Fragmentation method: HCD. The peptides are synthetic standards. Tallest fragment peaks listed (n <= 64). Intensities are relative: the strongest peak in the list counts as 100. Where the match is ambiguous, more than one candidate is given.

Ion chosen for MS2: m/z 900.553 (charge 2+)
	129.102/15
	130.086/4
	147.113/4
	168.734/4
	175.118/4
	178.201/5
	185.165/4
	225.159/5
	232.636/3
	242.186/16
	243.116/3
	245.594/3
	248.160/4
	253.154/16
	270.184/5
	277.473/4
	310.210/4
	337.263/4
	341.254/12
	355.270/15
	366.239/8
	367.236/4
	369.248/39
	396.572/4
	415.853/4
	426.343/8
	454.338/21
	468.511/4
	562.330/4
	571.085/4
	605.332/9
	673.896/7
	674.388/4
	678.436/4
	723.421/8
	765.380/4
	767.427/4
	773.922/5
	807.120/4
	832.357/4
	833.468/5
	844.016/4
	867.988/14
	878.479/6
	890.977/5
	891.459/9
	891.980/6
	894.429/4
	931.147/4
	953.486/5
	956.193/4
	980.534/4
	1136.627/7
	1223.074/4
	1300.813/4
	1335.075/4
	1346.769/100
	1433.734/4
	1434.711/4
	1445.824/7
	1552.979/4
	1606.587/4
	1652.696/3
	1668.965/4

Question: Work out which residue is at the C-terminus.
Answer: Lysine, i.e. K.

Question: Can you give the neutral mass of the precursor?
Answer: First m/z − 1.00728, then × 2: 1799.091 Da.

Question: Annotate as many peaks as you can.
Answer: {"y1-H2O": 129.102, "y1-NH3": 130.086, "y1": 147.113, "b2-NH3": 225.159, "b2": 242.186, "y2": 248.160, "LVP internal": 310.210, "b3-H2O": 337.263, "KLV internal": 341.254, "b3": 355.270, "VPLG internal": 367.236, "a4": 426.343, "b4": 454.338, "y13++": 673.896, "y14++": 723.421, "y8": 833.468, "y16++": 844.016, "y9": 980.534, "y11": 1136.627, "y13": 1346.769, "y14": 1445.824}

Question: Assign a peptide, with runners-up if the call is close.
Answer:
- LKLVPLGVFTGLSNLTK, probability 99%

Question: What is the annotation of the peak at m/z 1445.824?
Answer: m/z: 1445.824 | Ion: y14 | Description: the last 14 residues (VPLGVFTGLSNLTK), charge 1+

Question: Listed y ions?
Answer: y1, y2, y8, y9, y11, y13, y14 and y16.

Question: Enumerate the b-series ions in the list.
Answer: b2, b3 and b4.

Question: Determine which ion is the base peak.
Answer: The ion y13 gives the peak at m/z 1346.769; it corresponds to the last 13 residues (PLGVFTGLSNLTK), charge 1+.